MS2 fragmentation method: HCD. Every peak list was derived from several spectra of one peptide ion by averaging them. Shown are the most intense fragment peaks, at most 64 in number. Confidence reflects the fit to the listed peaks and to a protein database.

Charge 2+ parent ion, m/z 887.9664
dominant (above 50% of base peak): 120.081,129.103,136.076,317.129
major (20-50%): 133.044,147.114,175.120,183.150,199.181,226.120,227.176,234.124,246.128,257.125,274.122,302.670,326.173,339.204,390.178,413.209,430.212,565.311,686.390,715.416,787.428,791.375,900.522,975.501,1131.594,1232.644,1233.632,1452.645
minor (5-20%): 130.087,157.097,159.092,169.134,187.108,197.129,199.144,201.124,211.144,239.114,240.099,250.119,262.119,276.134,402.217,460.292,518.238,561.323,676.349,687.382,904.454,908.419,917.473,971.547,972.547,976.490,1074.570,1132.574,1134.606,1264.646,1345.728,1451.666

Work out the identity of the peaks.
147.114 → y1 +K
561.323 → y5
676.349 → y6 +D
791.375 → y7 +D
904.454 → y8 +L
975.501 → y9 +A
1074.570 → y10 +V
1131.594 → y11 +G
1232.644 → y12 +T
1345.728 → y13 +I
157.097 → b2 +GV
317.129 → b3 +C[Carbamidomethyl]
430.212 → b4 +L
130.087 → y1-NH3
129.103 → a2
402.217 → a4
133.044 → imm. C(cam)
976.490 → y9+i
1233.632 → y12+i

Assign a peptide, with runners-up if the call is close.
GVC[Carbamidomethyl]LITGVALDDAELTK
Assignment confidence: firm, 99%